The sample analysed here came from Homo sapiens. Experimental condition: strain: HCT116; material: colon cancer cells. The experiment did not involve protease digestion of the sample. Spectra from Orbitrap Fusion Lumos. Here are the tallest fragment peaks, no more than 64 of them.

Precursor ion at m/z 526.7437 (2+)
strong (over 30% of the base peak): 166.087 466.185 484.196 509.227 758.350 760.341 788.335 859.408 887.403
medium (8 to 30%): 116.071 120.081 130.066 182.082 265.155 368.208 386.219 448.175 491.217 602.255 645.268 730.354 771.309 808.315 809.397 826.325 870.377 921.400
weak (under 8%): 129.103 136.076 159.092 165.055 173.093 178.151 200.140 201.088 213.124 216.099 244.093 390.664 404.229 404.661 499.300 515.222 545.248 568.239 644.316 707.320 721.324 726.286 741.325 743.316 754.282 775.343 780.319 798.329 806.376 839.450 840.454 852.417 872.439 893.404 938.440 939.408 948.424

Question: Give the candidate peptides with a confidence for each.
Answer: NEDRSWVF, probability 99%

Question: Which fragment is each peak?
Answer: {"imm F": 120.081, "imm W": 159.092, "y1": 166.087, "a2": 216.099, "b2": 244.093, "y2": 265.155, "b4": 515.222, "int. DRSW": 545.248, "b5": 602.255, "a6": 760.341, "b6-NH3": 771.309, "b6": 788.335, "y6": 809.397, "a7": 859.408, "b7-NH3": 870.377, "b7": 887.403, "y7": 938.440}

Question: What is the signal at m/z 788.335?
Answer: The signal at m/z 788.335 corresponds to b6, namely the first 6 residues (NEDRSW), charge 1+.

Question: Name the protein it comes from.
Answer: Glutamine amidotransferase-like class 1 domain-containing protein 1 (GATD1, Q8NB37), residues 136 to 143.

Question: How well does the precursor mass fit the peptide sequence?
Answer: Error in ppm: +0.5 (calculated m/z 526.7434).